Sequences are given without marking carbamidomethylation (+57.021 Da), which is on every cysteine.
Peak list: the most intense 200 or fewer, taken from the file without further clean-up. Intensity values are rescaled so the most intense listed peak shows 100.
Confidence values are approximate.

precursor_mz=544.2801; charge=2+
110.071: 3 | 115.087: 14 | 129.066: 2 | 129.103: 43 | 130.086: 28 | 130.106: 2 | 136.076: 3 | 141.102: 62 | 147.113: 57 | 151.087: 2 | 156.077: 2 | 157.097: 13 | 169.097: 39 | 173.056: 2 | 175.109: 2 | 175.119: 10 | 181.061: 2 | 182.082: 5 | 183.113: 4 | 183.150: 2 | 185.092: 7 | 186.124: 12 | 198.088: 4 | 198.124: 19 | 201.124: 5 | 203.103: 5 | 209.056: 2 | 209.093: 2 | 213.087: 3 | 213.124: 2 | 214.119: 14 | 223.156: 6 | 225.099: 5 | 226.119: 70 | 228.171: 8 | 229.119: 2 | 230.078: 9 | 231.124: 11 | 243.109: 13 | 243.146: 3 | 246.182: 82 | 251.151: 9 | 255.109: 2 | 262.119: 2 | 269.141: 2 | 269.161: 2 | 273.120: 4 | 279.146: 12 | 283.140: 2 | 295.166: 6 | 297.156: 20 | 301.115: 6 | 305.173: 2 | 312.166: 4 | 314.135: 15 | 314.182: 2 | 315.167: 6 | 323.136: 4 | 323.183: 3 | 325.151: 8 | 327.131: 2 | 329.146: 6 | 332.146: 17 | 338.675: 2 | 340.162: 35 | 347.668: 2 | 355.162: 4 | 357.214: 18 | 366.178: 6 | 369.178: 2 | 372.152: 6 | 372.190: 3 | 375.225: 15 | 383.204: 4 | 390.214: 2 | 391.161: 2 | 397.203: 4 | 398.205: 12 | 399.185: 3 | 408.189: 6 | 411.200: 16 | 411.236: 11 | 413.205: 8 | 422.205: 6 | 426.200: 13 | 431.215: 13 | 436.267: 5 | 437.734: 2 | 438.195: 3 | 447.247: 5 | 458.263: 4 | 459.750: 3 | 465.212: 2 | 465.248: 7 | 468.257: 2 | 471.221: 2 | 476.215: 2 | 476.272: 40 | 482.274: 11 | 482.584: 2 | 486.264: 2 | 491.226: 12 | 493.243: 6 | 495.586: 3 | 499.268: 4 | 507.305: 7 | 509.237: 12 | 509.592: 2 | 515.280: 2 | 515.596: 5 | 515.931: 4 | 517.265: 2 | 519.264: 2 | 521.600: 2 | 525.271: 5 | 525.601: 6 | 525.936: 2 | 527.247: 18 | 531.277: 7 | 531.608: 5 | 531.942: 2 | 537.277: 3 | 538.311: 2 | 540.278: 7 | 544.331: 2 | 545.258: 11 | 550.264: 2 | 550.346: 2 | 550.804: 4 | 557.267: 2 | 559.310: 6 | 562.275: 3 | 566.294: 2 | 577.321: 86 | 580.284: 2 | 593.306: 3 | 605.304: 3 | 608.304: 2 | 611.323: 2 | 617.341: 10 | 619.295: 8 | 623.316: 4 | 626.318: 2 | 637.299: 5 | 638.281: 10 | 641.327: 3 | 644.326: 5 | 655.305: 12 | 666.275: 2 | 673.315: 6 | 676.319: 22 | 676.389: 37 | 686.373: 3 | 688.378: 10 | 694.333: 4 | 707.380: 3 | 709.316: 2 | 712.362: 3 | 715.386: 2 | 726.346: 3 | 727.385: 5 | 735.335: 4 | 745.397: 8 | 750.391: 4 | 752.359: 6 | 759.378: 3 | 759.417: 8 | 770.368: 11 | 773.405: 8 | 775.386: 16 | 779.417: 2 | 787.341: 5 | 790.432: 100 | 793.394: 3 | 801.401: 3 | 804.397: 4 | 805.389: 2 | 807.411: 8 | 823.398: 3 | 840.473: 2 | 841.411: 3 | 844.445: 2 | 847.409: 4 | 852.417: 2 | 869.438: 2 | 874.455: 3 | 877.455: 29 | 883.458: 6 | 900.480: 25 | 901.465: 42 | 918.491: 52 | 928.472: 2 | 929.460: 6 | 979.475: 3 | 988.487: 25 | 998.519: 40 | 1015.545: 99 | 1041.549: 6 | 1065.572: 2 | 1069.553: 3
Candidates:
1) VGGDAAGKHIY (prob. 90%)
Modified residues: none | Calculated monoisotopic mass: 1086.5458 Da | Precursor mass error: -0.1 ppm | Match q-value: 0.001 | Protein: Probable methylmalonate-semialdehyde/malonate-semialdehyde dehydrogenase [acylating], mitochondrial (alh-8, P52713) | Location: 250-260 | Species: Caenorhabditis elegans | Neutral mass: 1086.546 Da
Interpreted peaks: 110.071 (Imm-H), 129.103 (a2), 130.106 (a2 isotope), 136.076 (Imm-Y), 157.097 (b2), 182.082 (y1), 186.124 (a3), 214.119 (b3), 295.166 (y2), 329.146 (b4), 397.203 (b9^2+), 471.221 (b6), 617.341 (y5), 688.378 (y6), 759.417 (y7), 775.386 (b9-H2O), 793.394 (b9), 988.487 (y10)

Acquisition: The biological source of the sample is Caenorhabditis elegans. Recorded for this sample: strain: syp-4::ha(ie29); gfp::cosa-1(meIs8); genotype: HA-tagged SYP-4, GFP-tagged COSA-1; material: meiotic nuclei from germline; time: young adult (48 hours after L1); medium: peptone-enriched nematode growth medium with E. coli OP50; treatment: bait: anti-HA antibody (SYP-4::HA); extract: anti-HA immunoprecipitation, in-gel digestion. The protein sample was treated with chymotrypsin for digestion.